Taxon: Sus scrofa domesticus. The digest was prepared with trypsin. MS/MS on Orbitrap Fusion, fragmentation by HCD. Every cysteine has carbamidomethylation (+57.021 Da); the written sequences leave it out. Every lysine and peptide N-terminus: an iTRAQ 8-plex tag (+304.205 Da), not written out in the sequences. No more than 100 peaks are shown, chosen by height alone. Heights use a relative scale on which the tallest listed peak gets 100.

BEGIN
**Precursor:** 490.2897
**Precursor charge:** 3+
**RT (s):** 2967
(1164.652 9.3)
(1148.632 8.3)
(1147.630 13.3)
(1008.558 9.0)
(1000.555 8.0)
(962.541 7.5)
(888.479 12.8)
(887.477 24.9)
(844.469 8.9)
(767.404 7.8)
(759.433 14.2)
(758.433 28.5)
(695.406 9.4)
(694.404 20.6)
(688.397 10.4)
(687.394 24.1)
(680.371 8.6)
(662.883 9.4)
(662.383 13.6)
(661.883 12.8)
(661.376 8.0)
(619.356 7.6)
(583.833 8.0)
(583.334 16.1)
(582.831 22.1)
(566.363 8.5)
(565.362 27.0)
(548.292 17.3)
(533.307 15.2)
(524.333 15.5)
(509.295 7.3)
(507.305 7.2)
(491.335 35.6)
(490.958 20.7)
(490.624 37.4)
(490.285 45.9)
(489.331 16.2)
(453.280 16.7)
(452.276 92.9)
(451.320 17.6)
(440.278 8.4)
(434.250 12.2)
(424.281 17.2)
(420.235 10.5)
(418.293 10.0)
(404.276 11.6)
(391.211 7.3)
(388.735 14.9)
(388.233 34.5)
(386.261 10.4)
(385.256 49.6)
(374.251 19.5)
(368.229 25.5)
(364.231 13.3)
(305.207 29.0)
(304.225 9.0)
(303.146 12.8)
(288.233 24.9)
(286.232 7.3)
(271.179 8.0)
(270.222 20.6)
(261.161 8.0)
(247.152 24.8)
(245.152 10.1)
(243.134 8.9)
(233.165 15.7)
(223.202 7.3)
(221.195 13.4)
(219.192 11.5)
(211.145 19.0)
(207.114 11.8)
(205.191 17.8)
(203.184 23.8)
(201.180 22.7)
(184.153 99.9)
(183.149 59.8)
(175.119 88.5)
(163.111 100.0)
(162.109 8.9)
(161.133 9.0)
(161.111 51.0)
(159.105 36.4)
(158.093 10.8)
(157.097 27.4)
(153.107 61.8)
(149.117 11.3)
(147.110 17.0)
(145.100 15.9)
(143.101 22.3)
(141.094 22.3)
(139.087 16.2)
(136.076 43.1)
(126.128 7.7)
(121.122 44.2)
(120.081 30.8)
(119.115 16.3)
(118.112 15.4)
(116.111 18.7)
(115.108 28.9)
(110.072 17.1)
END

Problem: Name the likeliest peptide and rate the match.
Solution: {"FLEAYRPIR": "confident, 99%"}

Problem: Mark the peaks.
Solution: 175.119: y1, 385.256: y3, 271.179: y4++, 388.233: y6++, 509.295: y8++, 452.276: b1, 565.362: b2, 694.404: b3, 158.093: y1-NH3, 368.229: y3-NH3, 524.333: y4-NH3, 687.394: y5-NH3, 758.433: y6-NH3, 887.477: y7-NH3, 1000.555: y8-NH3, 1164.652: b7-NH3, 582.831: b7-NH3++, 424.281: a1, 391.211: int. AYR, 136.076: Imm-Y, 115.108: reporter ion, 116.111: reporter ion, 118.112: reporter ion, 119.115: reporter ion, 121.122: reporter ion, 386.261: y3 isotope, 388.735: y6++ isotope, 453.280: b1 isotope, 566.363: b2 isotope, 583.334: b7-NH3++ isotope, 583.833: b7-NH3++ 2nd isotope, 688.397: y5-NH3 isotope, 695.406: b3 isotope, 759.433: y6-NH3 isotope, 888.479: y7-NH3 isotope

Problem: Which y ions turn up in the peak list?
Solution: y1, y3, y4, y6 and y8.

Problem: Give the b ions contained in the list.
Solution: b1, b2 and b3.

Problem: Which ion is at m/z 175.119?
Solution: The peak at m/z 175.119 is the ion y1, which here means the last residue (R), charge 1+.

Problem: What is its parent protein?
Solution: Transitional endoplasmic reticulum ATPase (VCP, P03974), residues 139 to 147; the same sequence is also encoded elsewhere (other genes: 15).